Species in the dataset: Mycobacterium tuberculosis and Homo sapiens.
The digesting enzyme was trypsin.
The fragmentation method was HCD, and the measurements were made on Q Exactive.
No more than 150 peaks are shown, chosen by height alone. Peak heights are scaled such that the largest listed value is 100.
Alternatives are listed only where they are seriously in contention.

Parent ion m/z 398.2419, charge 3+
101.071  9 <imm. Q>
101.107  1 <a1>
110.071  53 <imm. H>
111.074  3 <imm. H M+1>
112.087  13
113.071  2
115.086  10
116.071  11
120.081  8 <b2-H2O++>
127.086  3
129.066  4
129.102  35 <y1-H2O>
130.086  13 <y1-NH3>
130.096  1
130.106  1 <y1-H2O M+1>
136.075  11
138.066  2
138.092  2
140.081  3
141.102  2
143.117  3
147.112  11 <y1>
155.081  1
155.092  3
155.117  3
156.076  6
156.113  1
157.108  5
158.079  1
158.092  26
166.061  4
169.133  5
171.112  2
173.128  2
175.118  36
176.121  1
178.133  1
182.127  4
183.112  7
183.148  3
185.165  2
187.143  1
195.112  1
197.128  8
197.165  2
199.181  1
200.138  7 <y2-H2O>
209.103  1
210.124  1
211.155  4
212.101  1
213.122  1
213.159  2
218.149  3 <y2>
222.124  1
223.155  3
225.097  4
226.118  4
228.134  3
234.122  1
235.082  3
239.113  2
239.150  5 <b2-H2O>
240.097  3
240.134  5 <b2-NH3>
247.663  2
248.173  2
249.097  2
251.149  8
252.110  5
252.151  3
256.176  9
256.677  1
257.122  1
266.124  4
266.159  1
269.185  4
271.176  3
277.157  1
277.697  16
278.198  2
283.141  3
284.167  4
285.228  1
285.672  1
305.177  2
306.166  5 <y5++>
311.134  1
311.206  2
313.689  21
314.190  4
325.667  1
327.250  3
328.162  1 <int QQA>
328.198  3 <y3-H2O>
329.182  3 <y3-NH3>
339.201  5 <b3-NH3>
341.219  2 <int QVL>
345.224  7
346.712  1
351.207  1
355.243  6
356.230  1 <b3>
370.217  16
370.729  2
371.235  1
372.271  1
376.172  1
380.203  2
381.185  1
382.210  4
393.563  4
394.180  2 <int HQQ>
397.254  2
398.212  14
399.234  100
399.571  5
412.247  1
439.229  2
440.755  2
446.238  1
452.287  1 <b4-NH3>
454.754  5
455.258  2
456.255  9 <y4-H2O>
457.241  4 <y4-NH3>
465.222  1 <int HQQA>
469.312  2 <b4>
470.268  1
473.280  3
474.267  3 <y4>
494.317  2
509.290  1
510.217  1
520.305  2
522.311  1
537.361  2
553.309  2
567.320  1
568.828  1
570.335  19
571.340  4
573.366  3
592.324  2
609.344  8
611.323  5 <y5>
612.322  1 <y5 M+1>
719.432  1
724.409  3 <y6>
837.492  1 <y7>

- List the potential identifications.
  KQVLLHQQAK
Certainty: 99%